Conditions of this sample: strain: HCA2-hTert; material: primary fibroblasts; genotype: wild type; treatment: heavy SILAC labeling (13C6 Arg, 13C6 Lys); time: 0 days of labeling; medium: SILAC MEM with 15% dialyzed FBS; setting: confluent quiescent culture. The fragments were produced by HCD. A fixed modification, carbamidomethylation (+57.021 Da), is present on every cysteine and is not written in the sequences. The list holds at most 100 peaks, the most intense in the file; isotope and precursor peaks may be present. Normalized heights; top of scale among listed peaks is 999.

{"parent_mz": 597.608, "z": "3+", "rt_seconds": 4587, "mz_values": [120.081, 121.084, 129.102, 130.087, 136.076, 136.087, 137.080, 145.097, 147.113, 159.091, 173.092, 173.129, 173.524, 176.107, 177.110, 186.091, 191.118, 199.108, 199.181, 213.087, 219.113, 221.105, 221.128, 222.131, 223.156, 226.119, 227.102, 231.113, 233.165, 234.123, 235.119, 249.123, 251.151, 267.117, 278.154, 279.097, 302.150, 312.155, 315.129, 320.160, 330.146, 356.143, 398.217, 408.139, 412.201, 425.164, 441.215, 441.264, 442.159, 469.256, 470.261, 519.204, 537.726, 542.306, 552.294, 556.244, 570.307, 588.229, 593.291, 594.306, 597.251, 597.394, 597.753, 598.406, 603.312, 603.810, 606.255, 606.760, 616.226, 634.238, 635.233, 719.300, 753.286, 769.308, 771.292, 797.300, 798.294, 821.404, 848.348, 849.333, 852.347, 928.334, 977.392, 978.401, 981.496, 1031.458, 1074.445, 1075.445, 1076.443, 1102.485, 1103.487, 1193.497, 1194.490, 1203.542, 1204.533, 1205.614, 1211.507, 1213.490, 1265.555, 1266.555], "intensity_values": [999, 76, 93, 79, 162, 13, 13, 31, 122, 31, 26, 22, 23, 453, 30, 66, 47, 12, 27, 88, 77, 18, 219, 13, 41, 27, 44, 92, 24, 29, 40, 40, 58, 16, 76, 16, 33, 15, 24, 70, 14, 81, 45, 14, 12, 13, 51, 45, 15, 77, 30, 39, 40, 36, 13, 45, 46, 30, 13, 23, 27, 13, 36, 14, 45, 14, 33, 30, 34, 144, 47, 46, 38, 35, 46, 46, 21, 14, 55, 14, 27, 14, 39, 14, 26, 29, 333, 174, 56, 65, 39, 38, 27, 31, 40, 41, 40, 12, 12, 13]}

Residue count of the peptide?
Residues: 14.

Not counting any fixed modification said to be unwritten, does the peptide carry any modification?
No modifications to list.

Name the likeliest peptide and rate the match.
FTAFLHPEEYDYMK
How sure: 99%

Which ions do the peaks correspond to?
120.081 (immonium F) | 121.084 (immonium F iso1) | 129.102 (y1-H2O) | 130.087 (y1-NH3) | 136.076 (immonium Y) | 137.080 (immonium Y iso1) | 145.097 (internal-TA-CO) | 147.113 (y1) | 173.092 (internal-TA) | 191.118 (internal-AF-CO) | 199.108 (internal-PE-CO) | 219.113 (internal-AF) | 221.128 (a2) | 222.131 (a2 iso1) | 223.156 (internal-LH-CO) | 227.102 (internal-PE) | 231.113 (b2-H2O) | 235.119 (internal-HP) | 249.123 (b2) | 251.151 (internal-LH) | 278.154 (y2) | 279.097 (internal-YD) | 302.150 (b3-H2O) | 320.160 (b3) | 356.143 (internal-PEE) | 398.217 (internal-FLH) | 408.139 (internal-EYD) | 441.215 (y3) | 442.159 (internal-YDY) | 469.256 (internal-AFLH) | 470.261 (internal-AFLH iso1) | 537.726 (y8²⁺) | 556.244 (y4) | 606.255 (y9²⁺) | 606.760 (y9²⁺ iso1) | 634.238 (internal-PEEYD) | 719.300 (y5) | 797.300 (internal-PEEYDY) | 848.348 (y6) | 977.392 (y7) | 978.401 (y7 iso1) | 1074.445 (y8) | 1075.445 (y8 iso1) | 1076.443 (y8 iso2) | 1193.497 (y9-H2O) | 1211.507 (y9)

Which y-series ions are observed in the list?
y1, y2, y3, y4, y5, y6, y7, y8 and y9.